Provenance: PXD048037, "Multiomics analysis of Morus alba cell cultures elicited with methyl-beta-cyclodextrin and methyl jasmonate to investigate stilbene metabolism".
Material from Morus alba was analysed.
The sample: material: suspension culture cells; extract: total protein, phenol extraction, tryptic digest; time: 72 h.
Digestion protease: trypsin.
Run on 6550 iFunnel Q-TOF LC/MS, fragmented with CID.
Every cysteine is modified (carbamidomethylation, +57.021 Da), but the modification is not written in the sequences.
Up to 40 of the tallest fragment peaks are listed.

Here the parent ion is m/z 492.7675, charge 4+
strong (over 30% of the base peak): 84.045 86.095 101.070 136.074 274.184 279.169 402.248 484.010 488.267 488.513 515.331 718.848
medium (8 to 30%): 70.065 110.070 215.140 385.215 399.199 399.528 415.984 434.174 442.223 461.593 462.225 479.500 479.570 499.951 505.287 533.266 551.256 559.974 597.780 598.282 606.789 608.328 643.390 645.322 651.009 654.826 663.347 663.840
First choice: QYYLQHIHELQLQVR
P(correct): 0.90
Modified residues: none
Molecular formula: C90H138N26O24
Monoisotopic mass: 1967.0377 Da
Precursor mass error: +1.6 ppm
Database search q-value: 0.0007
From protein: 26S protease regulatory subunit 8-A-like protein (L484_025637, W9RJE4)
Residues: 33-47
Measured neutral mass: 1967.041 Da
Residues whose order the peaks leave open: Q1-Y3, L4-E9, V14-R15
Matched peaks: {"84.05": "imm. E-H2O", "86.10": "imm. L/I", "101.07": "a1", "110.07": "imm. H", "136.07": "imm. Y", "274.18": "y2", "385.22": "y3-NH3", "402.25": "y3", "488.27": "parent-H2O^4", "488.51": "parent-NH3^4", "505.29": "y12^3", "515.33": "y4", "533.27": "b8-H2O^2", "551.26": "b4-NH3", "597.78": "b9-H2O^2", "598.28": "b9-NH3^2", "606.79": "b9^2", "643.39": "y5", "654.83": "b10-NH3^2", "663.35": "b10^2", "718.85": "b11-NH3^2"}